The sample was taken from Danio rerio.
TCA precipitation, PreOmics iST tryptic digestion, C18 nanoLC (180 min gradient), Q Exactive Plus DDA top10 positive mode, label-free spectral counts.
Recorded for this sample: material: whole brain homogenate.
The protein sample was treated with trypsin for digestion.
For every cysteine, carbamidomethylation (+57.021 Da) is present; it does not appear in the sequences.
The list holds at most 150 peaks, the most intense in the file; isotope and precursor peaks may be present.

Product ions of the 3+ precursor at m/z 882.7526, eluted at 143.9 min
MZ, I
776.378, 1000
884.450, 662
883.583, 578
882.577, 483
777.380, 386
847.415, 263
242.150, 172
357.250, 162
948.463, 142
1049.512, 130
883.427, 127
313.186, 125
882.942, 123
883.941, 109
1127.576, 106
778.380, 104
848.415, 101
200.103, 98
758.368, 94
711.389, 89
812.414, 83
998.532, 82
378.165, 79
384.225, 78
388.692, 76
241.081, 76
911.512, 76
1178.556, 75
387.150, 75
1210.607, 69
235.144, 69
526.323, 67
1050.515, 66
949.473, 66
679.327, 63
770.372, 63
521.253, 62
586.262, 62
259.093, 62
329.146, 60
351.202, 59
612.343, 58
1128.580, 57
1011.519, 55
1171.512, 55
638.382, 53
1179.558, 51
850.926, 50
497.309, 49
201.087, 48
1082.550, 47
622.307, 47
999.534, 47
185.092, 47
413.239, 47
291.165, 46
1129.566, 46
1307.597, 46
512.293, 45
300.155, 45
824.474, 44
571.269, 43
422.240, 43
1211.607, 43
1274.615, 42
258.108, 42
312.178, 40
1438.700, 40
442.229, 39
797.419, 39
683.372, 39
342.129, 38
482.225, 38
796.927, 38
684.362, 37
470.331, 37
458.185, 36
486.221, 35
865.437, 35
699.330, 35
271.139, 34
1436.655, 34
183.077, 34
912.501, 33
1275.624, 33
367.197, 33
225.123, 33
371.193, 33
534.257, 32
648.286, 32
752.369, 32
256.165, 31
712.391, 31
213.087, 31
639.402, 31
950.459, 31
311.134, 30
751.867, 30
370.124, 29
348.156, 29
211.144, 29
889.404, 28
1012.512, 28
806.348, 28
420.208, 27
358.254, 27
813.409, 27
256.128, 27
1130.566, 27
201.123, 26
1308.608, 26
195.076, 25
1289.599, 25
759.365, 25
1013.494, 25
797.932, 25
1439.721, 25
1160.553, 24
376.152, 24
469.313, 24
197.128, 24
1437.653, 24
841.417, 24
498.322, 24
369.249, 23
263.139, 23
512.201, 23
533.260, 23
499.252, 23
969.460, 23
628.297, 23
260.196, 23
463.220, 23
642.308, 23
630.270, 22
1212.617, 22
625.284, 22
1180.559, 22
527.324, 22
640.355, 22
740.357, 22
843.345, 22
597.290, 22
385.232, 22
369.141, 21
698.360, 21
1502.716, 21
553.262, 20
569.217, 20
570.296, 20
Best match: LQAALDAEAQAQEEETTAPGTTEGSK - high
Mods: none
Molecular formula: C108H176N30O47
Calculated monoisotopic mass: 2645.2304 Da
Precursor mass error: +2.1 ppm
Explained intensity: 48%
Backbone bonds with an ion: 21 of 25
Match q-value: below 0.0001
Measured neutral mass: 2645.236 Da
Order not fixed by the main ion series: L1-Q2, A9-Q10, G24-K26
Assigned peaks: 291.17 y3+ | 420.21 y4+ | 521.25 y5+ | 622.31 y6+ | 679.33 y7+ | 776.38 y8+ | 388.69 y8++ | 847.42 y9+ | 948.46 y10+ | 1049.51 y11+ | 1178.56 y12+ | 1307.60 y13+ | 1436.66 y14+ | 242.15 b2+ | 313.19 b3+ | 384.23 b4+ | 497.31 b5+ | 612.34 b6+ | 683.37 b7+ | 812.41 b8+ | 1011.52 b10+ | 1082.55 b11+ | 1210.61 b12+ | 758.37 y8-H2O+ | 1160.55 y12-H2O+ | 1289.60 y13-H2O+ | 225.12 b2-NH3+ | 367.20 b4-NH3+ | 865.44 b9-H2O+ | 469.31 a5+ | 183.08 AE-H2O internal | 200.10 QA internal | 201.09 AE internal | 241.08 EE-H2O internal | 256.13 PGT internal | 256.17 AAL internal | 258.11 QE internal | 259.09 EE internal | 271.14 QAA internal | 300.16 ALD internal | 311.13 EAQ-H2O internal | 329.15 EAQ internal | 369.14 QEE-H2O internal | 371.19 AALD internal | 387.15 QEE internal | 458.19 AQEE internal | 486.22 PGTTE internal | 385.23 b4+ isotope | 759.37 y8-H2O+ isotope | 777.38 y8+ isotope | 778.38 y8+ 2nd isotope | 848.42 y9+ isotope | 949.47 y10+ isotope | 1050.52 y11+ isotope | 1179.56 y12+ isotope | 1180.56 y12+ 2nd isotope | 1211.61 b12+ isotope | 1212.62 b12+ 2nd isotope | 1308.61 y13+ isotope | 1437.65 y14+ isotope